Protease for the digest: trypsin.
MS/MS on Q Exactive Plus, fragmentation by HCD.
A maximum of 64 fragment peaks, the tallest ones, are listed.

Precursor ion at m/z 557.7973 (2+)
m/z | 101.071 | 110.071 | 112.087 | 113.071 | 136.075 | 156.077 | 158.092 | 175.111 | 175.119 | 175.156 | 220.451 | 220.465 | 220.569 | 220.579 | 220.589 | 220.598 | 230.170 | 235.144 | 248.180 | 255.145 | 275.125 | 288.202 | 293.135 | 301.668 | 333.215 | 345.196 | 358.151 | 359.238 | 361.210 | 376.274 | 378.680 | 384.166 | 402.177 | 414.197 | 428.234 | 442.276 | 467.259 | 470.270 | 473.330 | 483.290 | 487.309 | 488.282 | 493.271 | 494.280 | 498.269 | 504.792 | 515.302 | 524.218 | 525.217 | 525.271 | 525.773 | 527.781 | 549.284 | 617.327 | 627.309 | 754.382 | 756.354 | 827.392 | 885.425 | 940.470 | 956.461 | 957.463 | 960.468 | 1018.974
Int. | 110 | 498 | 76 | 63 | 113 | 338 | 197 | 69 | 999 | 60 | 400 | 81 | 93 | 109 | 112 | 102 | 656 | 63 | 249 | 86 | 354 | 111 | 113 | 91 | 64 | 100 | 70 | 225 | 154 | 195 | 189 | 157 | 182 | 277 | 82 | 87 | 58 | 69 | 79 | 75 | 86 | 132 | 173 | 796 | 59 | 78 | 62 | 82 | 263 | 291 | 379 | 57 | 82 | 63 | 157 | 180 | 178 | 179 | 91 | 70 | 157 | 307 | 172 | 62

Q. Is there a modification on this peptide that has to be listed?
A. Yes. Modification entry: a TMT 6/10/11-plex tag on the N-terminus.

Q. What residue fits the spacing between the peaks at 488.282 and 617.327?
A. Gap 129.045: glutamate (E), residue mass 129.043.

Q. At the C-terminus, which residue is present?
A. Residue: arginine (R).

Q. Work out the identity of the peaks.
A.
175.119 → y1 +R
288.202 → y2 +L
359.238 → y3 +A
488.282 → y4 +E
617.327 → y5 +E
754.382 → y6 +H
361.210 → b1 +[TMT6plex]-M
498.269 → b2 +H
627.309 → b3 +E
756.354 → b4 +E
378.680 → b4²⁺
827.392 → b5 +A
414.197 → b5²⁺
940.470 → b6 +L
158.092 → y1-NH3
333.215 → a1
470.270 → a2
549.284 → precursor-NH3²⁺
110.071 → immonium H
112.087 → immonium R-NH3
230.170 → tag ion

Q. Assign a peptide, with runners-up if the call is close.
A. [TMT6plex]-MHEEALR
Probability correct: 99%
Lower-ranked matches: none

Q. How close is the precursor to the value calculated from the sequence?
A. By calculation the m/z is 557.7975, which means an error of -0.3 ppm.

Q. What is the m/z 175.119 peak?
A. The annotation at m/z 175.119 is y1, which stands for the last residue (R), charge 1+.

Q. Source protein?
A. EAL domain-containing protein (DQK91_00735, A0A6P1ZMG8), residues 755 to 761.

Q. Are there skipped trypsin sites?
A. The peptide contains none.